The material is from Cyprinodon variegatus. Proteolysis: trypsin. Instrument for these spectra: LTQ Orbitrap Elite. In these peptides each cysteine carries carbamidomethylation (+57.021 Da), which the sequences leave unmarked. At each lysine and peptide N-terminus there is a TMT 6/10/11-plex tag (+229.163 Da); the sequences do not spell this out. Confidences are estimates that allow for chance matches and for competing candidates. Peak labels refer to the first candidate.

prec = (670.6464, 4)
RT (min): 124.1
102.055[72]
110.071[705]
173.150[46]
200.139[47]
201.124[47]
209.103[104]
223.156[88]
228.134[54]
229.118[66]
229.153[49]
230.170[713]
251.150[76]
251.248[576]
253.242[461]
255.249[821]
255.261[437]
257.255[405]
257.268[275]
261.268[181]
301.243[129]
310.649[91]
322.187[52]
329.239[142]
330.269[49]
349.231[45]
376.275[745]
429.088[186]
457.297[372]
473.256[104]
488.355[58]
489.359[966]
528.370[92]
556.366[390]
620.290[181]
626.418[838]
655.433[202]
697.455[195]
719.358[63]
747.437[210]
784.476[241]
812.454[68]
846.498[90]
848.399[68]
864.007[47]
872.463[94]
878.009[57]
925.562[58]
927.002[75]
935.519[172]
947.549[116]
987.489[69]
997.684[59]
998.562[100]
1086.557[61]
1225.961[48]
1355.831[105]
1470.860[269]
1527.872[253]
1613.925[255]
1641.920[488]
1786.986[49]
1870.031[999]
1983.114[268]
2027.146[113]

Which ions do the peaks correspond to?
b13 = 1870.031, y2 = 489.359, y3 = 626.418, y1 = 376.275, tag ion = 230.170, H immonium = 110.071, b11 = 1641.920, b3 = 556.366, b2 = 457.297, b9 = 1470.860, b14 = 1983.114, a11 = 1613.925, b10 = 1527.872, b5 = 784.476, b4 = 655.433, y4 = 697.455, b13²⁺ = 935.519, b1 = 329.239, a1 = 301.243, b8 = 1355.831, int(AH) = 209.103, a3 = 528.370, int(HL-CO) = 223.156, int(HL) = 251.150, b13-NH3²⁺ = 927.002, E immonium = 102.055, b11-H2O²⁺ = 812.454, int(VE) = 229.118, y6 = 925.562, b12²⁺ = 878.009, int(QV) = 228.134, int(LAH) = 322.187, int(VE-CO) = 201.124, int(QV-CO) = 200.139, y4²⁺ = 349.231

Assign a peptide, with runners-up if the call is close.
VQVVEVDKDGNIDLAHLK
Confidence: 99%

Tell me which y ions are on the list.
y1, y2, y3, y4 and y6.

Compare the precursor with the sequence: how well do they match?
That is an error of -0.4 ppm, since the calculated m/z is 670.6467.